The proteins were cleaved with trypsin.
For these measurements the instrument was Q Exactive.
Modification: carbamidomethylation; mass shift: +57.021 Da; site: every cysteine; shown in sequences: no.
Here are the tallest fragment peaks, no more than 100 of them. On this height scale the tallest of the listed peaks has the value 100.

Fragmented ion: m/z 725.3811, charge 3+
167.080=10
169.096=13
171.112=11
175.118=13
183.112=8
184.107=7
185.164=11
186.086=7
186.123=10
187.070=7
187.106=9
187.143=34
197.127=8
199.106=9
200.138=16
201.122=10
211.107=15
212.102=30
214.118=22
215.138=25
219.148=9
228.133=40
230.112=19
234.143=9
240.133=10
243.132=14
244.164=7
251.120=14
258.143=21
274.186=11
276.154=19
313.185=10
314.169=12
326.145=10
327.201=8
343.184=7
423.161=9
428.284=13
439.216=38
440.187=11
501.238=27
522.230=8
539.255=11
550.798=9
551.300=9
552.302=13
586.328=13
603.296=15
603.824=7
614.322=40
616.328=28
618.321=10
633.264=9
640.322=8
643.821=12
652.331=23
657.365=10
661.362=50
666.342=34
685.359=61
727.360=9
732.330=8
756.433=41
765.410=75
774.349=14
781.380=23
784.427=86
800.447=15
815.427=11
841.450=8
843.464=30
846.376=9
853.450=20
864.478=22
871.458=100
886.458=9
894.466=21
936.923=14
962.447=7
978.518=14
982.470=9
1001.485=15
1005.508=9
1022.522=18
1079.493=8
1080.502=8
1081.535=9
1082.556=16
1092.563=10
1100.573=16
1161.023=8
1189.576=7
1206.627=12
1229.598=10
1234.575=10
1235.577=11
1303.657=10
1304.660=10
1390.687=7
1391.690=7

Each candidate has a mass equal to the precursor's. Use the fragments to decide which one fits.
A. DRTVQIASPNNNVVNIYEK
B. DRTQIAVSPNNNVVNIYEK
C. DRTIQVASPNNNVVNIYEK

B: DRTQIAVSPNNNVVNIYEK. The matched b and y ions number 15 for A, 19 for B and 16 for C.

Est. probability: 0.99
Marked peaks:
871.46: b8+
784.43: b7+
765.41: y6+
685.36: b6+
756.43: a7+
228.13: int NI
614.32: b5+
439.22: y3+
666.34: y5+
843.46: a8+
212.10: int PN
501.24: b4+
652.33: y11++
214.12: int NV
864.48: y7+
258.14: y2-H2O+
853.45: b8-H2O+
230.11: int TQ
276.15: y2+
200.14: int NI-CO
1082.56: b10+
211.11: y3-H2O++
978.52: y8+
251.12: b4++
169.10: int VS-H2O
552.30: y4+
586.33: a5+
643.82: y11-NH3++
539.26: int PNNNV
171.11: int AV
440.19: int PNNN
657.37: a6+
313.19: int QIA
186.12: int NV-CO
326.15: int PNN
1092.56: y9+
1304.66: y11+ iso1
1303.66: y11+
187.11: int VS
1005.51: b18-H2O++
327.20: int VNI
184.11: int PN-CO
343.18: b6++
1391.69: b13-H2O+
1390.69: y12+
1189.58: y10-NH3+